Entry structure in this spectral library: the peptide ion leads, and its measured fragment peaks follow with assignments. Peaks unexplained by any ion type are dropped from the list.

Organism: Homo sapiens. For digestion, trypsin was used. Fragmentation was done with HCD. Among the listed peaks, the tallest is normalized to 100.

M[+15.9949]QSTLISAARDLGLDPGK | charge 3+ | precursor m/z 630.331
Mz 101.071 Int 5 "imm Q"
Mz 129.102 Int 14 "y1-H2O"
Mz 130.087 Int 8 "y1-NH3"
Mz 143.081 Int 3 "internal AA"
Mz 147.113 Int 22 "y1"
Mz 201.123 Int 5 "internal IS"
Mz 204.134 Int 14 "y2"
Mz 212.102 Int 6 "b2-CH4SO"
Mz 259.076 Int 7 "b2-NH3"
Mz 276.102 Int 18 "b2"
Mz 284.160 Int 4 "y3-NH3"
Mz 299.137 Int 3 "b3-CH4SO"
Mz 301.187 Int 100 "y3"
Mz 363.134 Int 6 "b3"
Mz 416.217 Int 4 "y4"
Mz 446.175 Int 5 "b4-H2O"
Mz 559.263 Int 3 "b5-H2O"
Mz 600.324 Int 8 "y12^2+"
Mz 656.875 Int 6 "y13^2+"
Mz 713.417 Int 5 "y14^2+"
Mz 807.446 Int 17 "y16^2+"
Match probability: 99%

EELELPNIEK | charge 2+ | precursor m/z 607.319
Mz 102.055 Int 20 "a1"
Mz 129.102 Int 37 "y1-H2O"
Mz 130.086 Int 33 "y1-NH3"
Mz 147.113 Int 40 "y1"
Mz 212.103 Int 18 "internal PN"
Mz 215.138 Int 15 "internal EL-CO"
Mz 228.134 Int 30 "internal NI"
Mz 231.097 Int 23 "a2"
Mz 241.081 Int 18 "b2-H2O"
Mz 243.133 Int 45 "internal EL"
Mz 258.144 Int 46 "y2-H2O"
Mz 259.092 Int 31 "b2"
Mz 276.154 Int 17 "y2"
Mz 325.187 Int 17 "internal LPN"
Mz 354.166 Int 26 "b3-H2O"
Mz 389.235 Int 7 "y3"
Mz 454.229 Int 15 "internal ELPN"
Mz 483.207 Int 13 "b4-H2O"
Mz 600.333 Int 100 "y5"
Mz 713.417 Int 49 "y6"
Mz 824.441 Int 7 "y7-H2O"
Mz 842.459 Int 25 "y7"
Mz 955.543 Int 20 "y8"
Match probability: 99%

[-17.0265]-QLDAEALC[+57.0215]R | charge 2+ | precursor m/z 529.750
Mz 101.071 Int 9 "imm Q"
Mz 102.055 Int 11 "imm E"
Mz 133.042 Int 3 "imm C(cam)"
Mz 158.092 Int 9 "y1-NH3"
Mz 159.076 Int 17 "internal DA-CO"
Mz 175.118 Int 55 "y1"
Mz 187.071 Int 13 "internal DA"
Mz 197.128 Int 31 "a2"
Mz 201.086 Int 18 "internal AE"
Mz 225.123 Int 29 "b2"
Mz 300.155 Int 3 "internal LDA"
Mz 316.112 Int 9 "internal DAE"
Mz 318.122 Int 12 "y2-NH3"
Mz 335.148 Int 25 "y2"
Mz 340.150 Int 58 "b3"
Mz 383.192 Int 16 "a4"
Mz 411.186 Int 18 "b4"
Mz 448.232 Int 36 "y3"
Mz 519.269 Int 100 "y4"
Mz 540.227 Int 4 "b5"
Mz 630.298 Int 14 "y5-H2O"
Mz 648.312 Int 60 "y5"
Mz 719.345 Int 18 "y6"
Mz 834.367 Int 4 "y7"
Match probability: 99%

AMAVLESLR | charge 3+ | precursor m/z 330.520
Mz 143.118 Int 19 "internal AV-CO"
Mz 158.093 Int 6 "y1-NH3"
Mz 171.113 Int 9 "internal AV"
Mz 173.129 Int 7 "internal SL-CO"
Mz 175.090 Int 24 "a2"
Mz 175.119 Int 37 "y1"
Mz 185.165 Int 4 "internal VL-CO"
Mz 188.121 Int 6 "y3^2+"
Mz 201.123 Int 4 "internal SL"
Mz 203.085 Int 42 "b2"
Mz 213.160 Int 3 "internal VL"
Mz 215.139 Int 2 "internal LE-CO"
Mz 243.133 Int 3 "internal LE"
Mz 271.177 Int 3 "y2-NH3"
Mz 274.122 Int 74 "b3"
Mz 284.196 Int 5 "internal AVL"
Mz 288.203 Int 17 "y2"
Mz 300.178 Int 2 "y5-H2O^2+"
Mz 302.154 Int 6 "internal MAV"
Mz 309.184 Int 2 "y5^2+"
Mz 345.195 Int 28 "a4"
Mz 357.224 Int 2 "y3-H2O"
Mz 358.207 Int 2 "y3-NH3"
Mz 373.191 Int 33 "b4"
Mz 375.235 Int 100 "y3"
Mz 415.240 Int 2 "internal MAVL"
Mz 486.268 Int 56 "y4-H2O"
Mz 504.278 Int 59 "y4"
Mz 599.351 Int 12 "y5-H2O"
Mz 617.362 Int 17 "y5"
Mz 698.423 Int 2 "y6-H2O"
Mz 716.432 Int 3 "y6"
Match probability: 99%

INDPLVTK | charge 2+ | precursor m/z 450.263
Mz 129.102 Int 32 "y1-H2O"
Mz 130.086 Int 20 "y1-NH3"
Mz 147.112 Int 29 "y1"
Mz 173.128 Int 7 "internal VT-CO"
Mz 183.112 Int 18 "internal VT-H2O"
Mz 183.148 Int 8 "internal PL-CO"
Mz 200.138 Int 5 "a2"
Mz 201.123 Int 14 "internal VT"
Mz 211.107 Int 13 "b2-NH3"
Mz 211.143 Int 18 "internal PL"
Mz 228.133 Int 17 "b2"
Mz 230.076 Int 5 "internal ND"
Mz 230.149 Int 5 "y2-H2O"
Mz 248.160 Int 33 "y2"
Mz 310.212 Int 15 "internal PLV"
Mz 326.134 Int 4 "b3-NH3"
Mz 326.170 Int 19 "internal DPL"
Mz 327.130 Int 4 "internal NDP"
Mz 343.161 Int 8 "b3"
Mz 347.227 Int 25 "y3"
Mz 411.259 Int 6 "internal PLVT"
Mz 423.188 Int 16 "b4-NH3"
Mz 425.239 Int 8 "internal DPLV"
Mz 440.213 Int 11 "b4"
Mz 460.311 Int 6 "y4"
Mz 557.364 Int 100 "y5"
Mz 672.389 Int 28 "y6"
Mz 769.409 Int 19 "y7-NH3"
Mz 786.432 Int 49 "y7"
Match probability: 99%